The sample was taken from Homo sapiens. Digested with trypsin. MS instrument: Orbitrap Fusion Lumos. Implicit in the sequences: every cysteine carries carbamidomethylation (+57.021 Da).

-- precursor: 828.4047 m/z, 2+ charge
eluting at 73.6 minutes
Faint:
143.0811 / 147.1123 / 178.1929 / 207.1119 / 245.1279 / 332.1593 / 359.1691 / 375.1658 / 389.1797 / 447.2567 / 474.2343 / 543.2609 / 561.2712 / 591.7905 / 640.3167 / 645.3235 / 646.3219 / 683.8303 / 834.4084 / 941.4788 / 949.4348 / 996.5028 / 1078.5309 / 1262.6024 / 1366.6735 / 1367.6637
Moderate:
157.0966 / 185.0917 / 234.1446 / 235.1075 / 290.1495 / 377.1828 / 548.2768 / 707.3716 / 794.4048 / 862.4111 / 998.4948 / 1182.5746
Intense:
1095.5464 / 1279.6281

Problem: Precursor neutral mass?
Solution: 1654.795 Da [(m/z − 1.00728) × 2].

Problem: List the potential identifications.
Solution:
1. AAFSPSPGFSPYNVSK (prob. 99%)

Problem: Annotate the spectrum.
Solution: 147.1123 -> y1+ +K, 234.1446 -> y2+ +S, 447.2567 -> y4+ +NV, 707.3716 -> y6+ +PY, 794.4048 -> y7+ +S, 941.4788 -> y8+ +F, 998.4948 -> y9+ +G, 1095.5464 -> y10+ +P, 548.2768 -> y10++, 1182.5746 -> y11+ +S, 591.7905 -> y11++, 1279.6281 -> y12+ +P, 640.3167 -> y12++, 1366.6735 -> y13+ +S, 683.8303 -> y13++, 143.0811 -> b2+ +AA, 290.1495 -> b3+ +F, 377.1828 -> b4+ +S, 474.2343 -> b5+ +P, 561.2712 -> b6+ +S, 862.4111 -> b9+ +PGF, 949.4348 -> b10+ +S, 1078.5309 -> y10-NH3+, 1262.6024 -> y12-NH3+, 359.1691 -> b4-H2O+, 543.2609 -> b6-H2O+, 834.4084 -> a9+, 157.0966 -> int SP-CO, 185.0917 -> int SP, 207.1119 -> int FS-CO, 235.1075 -> int FS, 332.1593 -> int FSP, 375.1658 -> int PYN, 389.1797 -> int SPGF